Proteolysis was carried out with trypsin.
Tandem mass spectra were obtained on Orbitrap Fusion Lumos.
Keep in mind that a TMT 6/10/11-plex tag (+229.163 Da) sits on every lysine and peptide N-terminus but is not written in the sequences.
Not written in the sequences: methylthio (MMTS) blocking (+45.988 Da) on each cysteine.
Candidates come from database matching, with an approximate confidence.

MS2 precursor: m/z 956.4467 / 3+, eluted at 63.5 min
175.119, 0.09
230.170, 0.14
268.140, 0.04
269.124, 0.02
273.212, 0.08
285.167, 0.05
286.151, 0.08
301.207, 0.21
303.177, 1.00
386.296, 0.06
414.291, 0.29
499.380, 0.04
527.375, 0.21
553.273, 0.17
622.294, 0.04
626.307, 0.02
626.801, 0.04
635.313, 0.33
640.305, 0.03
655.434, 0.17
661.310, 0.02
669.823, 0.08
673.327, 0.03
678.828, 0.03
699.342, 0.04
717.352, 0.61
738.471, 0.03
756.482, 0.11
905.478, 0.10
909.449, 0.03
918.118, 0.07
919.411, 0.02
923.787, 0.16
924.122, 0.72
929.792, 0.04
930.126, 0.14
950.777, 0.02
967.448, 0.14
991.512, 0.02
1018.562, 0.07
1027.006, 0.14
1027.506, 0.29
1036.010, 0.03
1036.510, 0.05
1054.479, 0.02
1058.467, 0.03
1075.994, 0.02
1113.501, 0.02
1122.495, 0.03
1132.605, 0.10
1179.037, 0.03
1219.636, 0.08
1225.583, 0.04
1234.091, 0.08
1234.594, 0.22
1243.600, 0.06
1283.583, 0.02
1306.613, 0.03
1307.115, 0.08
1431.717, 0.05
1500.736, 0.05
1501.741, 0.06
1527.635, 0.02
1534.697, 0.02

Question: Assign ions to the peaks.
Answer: 175.119 [y1 +R], 303.177 [y2 +Q], 717.352 [y6], 919.411 [y8 +SD], 635.313 [y11++ +PPR], 301.207 [b1 +A], 414.291 [b2 +L], 527.375 [b3 +I], 655.434 [b4 +Q], 756.482 [b5 +T], 905.478 [b6 +C], 1018.562 [b7 +L], 1132.605 [b8 +N], 1219.636 [b9 +S], 1431.717 [b11 +PD], 1075.994 [b17++], 285.167 [y2-H2O], 286.151 [y2-NH3], 699.342 [y6-H2O], 626.307 [y11-H2O++], 626.801 [y11-NH3++], 669.823 [y12-H3PO4++], 738.471 [b5-H2O], 1500.736 [b12-H3PO4], 1027.006 [b17-H3PO4++], 1234.091 [b21-H3PO4++], 273.212 [a1], 386.296 [a2], 499.380 [a3], 923.787 [p-H3PO4+++], 950.777 [p-NH3+++], 553.273 [internal-PPRSD], 230.170 [tag ion], 1027.506 [b17-H3PO4++ iso1], 1234.594 [b21-H3PO4++ iso1], 1501.741 [b12-H3PO4 iso1]

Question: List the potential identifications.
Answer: ALIQTCLNSPDS(ph)PPRSDPTTDQR 99%